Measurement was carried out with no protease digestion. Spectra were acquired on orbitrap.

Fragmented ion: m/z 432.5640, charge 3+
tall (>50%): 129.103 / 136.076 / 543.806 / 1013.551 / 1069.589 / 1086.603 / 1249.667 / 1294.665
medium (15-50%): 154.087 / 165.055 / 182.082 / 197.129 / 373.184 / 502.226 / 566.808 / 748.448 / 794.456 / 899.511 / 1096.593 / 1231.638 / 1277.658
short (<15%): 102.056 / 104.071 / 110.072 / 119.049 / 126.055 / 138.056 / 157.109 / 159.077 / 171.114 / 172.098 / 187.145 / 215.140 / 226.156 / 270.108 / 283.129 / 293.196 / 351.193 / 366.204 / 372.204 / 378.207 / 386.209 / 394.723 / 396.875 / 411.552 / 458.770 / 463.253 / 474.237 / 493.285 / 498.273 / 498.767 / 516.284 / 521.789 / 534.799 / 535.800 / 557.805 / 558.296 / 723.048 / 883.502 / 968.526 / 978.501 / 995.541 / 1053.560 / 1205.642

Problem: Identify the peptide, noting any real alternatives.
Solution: RTDEIRKNTY, 99%

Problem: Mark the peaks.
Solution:
Imm-E: 102.056
Imm-Y: 136.076
y1: 182.082
y2: 283.129
b3: 373.184
b6(2+): 386.209
b8-H2O(2+): 498.273
b8-NH3(2+): 498.767
b4: 502.226
b9(2+): 557.805
y6: 794.456
b7: 899.511
b8-H2O: 995.541
b8: 1013.551
b9-H2O: 1096.593

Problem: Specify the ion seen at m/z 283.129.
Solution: At m/z 283.129 the ion is y2, which denotes the last 2 residues (TY), charge 1+.

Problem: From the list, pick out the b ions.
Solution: b3, b4, b6, b7, b8 and b9.

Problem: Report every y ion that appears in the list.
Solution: y1, y2 and y6.